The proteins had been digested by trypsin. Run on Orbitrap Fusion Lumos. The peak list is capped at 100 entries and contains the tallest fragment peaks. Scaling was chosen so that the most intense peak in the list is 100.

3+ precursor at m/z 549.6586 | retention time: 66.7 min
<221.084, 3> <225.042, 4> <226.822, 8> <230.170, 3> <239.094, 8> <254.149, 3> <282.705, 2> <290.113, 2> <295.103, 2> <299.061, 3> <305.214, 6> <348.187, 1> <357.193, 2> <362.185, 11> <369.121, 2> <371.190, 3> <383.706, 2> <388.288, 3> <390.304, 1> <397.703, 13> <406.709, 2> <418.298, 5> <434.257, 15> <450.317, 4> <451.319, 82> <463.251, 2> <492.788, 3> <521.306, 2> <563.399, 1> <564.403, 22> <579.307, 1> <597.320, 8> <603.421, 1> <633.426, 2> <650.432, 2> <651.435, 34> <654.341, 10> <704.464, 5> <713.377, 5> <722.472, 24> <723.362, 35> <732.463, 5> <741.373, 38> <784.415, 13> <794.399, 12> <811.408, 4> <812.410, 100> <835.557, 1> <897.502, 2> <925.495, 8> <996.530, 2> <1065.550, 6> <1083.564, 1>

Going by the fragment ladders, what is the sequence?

The precursor has m/z 549.6586 and charge 3+, which gives a neutral mass of 1645.954 Da.

y ladder (C-terminus first), start = water + proton (19.018):
y1 451.319: +432.301 = K(+304.21)
y2 564.403: +113.084 = L/I
y3 651.435: +87.032 = S
y4 722.472: +71.037 = A
y5 835.557: +113.085 = L/I
MH+ minus the last y ion: 811.40 = a stretch of undetermined residues

From the N-terminus, the b series, with one proton (1.007) as its origin:
b1 434.257: +433.250 = E with the terminal +304.21
b2 597.320: +163.063 = Y
b3 654.341: +57.021 = G
b4 741.373: +87.032 = S
b5 812.410: +71.037 = A
b6 925.495: +113.085 = L/I
b7 996.530: +71.035 = A
b8 1083.564: +87.034 = S
Delta (MH+ - H2O - last b): 545.39 = tentatively K(+304.21) + L/I, order unknown

The matching sequence is [TMTpro]-EYGSAIASLK[TMTpro], which has a calculated mass of 1645.954 Da. These steps cannot tell L from I.

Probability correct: 0.99
Annotated peaks: 282.705 is y2^2, 305.214 is cleaved tag, 434.257 is b1, 451.319 is y1, 564.403 is y2, 579.307 is b2-H2O, 597.320 is b2, 633.426 is y3-H2O, 651.435 is y3, 654.341 is b3, 704.464 is y4-H2O, 713.377 is a4, 722.472 is y4, 723.362 is b4-H2O, 741.373 is b4, 784.415 is a5, 794.399 is b5-H2O, 812.410 is b5, 835.557 is y5, 897.502 is a6, 925.495 is b6, 996.530 is b7, 1065.550 is b8-H2O, 1083.564 is b8